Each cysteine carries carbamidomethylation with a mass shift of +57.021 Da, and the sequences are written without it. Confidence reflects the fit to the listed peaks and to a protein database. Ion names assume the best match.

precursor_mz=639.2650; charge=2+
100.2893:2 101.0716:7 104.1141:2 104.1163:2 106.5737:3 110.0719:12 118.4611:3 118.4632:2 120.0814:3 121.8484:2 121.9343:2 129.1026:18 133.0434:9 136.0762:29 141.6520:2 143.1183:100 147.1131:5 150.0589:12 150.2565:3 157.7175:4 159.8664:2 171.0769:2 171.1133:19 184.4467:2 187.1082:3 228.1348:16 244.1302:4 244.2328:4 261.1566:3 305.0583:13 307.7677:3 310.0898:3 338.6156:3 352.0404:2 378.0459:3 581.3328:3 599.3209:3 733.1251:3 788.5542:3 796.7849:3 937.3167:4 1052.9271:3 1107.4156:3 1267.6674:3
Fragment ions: 150.06: y1, 310.09: y2, 937.32: y7, 1107.42: y9, 171.11: b2, 228.13: b3, 143.12: a2, 110.07: immonium H, 133.04: immonium C(cam)
Likeliest peptide: AVGIWHCGSCM, probability 0.99
Modifications: only the fixed ones | Monoisotopic mass: 1276.5151 Da | Mass error: +0.3 ppm | Bond coverage: 5 of 10 | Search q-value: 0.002 | Protein: Large ribosomal subunit protein eL43 (Rpl37a, P61514) | Observed mass: 1276.515 Da | Stretches of unproven order: A1-V2, W5-S9

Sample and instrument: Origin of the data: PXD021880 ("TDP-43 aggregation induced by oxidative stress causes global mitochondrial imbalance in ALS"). The sample material stems from Mus musculus. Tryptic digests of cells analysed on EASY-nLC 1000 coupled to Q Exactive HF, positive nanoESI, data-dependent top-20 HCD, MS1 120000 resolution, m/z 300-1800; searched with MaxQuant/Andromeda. Cleavage enzyme: trypsin. MS instrument: Q Exactive HF. Multiply charged fragments may be listed at their singly charged m/z, since the data were charge-deconvoluted.